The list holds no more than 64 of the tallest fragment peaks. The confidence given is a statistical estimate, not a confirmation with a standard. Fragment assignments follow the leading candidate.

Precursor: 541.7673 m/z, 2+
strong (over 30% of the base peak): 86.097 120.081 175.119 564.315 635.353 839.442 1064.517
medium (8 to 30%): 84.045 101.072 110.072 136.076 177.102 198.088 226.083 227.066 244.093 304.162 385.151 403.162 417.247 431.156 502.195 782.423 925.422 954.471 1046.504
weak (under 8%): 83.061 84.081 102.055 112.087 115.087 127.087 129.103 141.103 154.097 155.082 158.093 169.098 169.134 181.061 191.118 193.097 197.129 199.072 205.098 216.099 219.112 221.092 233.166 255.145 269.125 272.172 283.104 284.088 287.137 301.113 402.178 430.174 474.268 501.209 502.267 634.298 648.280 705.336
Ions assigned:
- 84.045: imm E-H2O
- 86.097: imm L/I
- 101.072: a1
- 102.055: imm E
- 112.087: imm R-NH3
- 120.081: imm F
- 158.093: y1-NH3
- 175.119: y1
- 177.102: internal GF-CO
- 191.118: internal FA-CO
- 205.098: internal GF
- 216.099: a2
- 219.112: internal FA
- 226.083: b2-H2O
- 227.066: b2-NH3
- 244.093: b2
- 283.104: b3-H2O
- 284.088: b3-NH3
- 287.137: y2-NH3
- 301.113: b3
- 304.162: y2
- 417.247: y3
- 430.174: b4-H2O
- 431.156: b4-NH3
- 501.209: b5-H2O
- 502.195: b5-NH3
- 564.315: y4
- 635.353: y5
- 648.280: b6-H2O
- 782.423: y6
- 839.442: y7
- 954.471: y8
Sequences that fit:
#1 QDGFAFIER	99%
Mods: none | Formula: C49H71N13O15 | Calculated monoisotopic mass: 1081.5193 Da | Backbone bonds with an ion: 8 of 8 | Observed mass: 1081.520 Da | Residues whose order the peaks leave open: none

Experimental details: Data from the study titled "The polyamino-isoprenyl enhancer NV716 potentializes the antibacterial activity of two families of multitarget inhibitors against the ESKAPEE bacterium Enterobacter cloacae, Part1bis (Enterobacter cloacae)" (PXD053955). The sample is from Enterobacter cloacae. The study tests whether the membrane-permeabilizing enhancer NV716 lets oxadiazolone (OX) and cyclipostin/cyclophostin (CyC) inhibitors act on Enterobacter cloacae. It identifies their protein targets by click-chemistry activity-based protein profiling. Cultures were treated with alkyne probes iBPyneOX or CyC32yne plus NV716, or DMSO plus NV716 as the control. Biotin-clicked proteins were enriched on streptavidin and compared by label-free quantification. Conditions of this sample: strain: ATCC 23355; material: cell lysate; extract: streptavidin enrichment of click-labelled proteins. The proteins were cleaved with trypsin. Spectra were acquired on Q Exactive Plus. Fragment m/z values are singly charged equivalents where a charge could be assigned, and as recorded otherwise.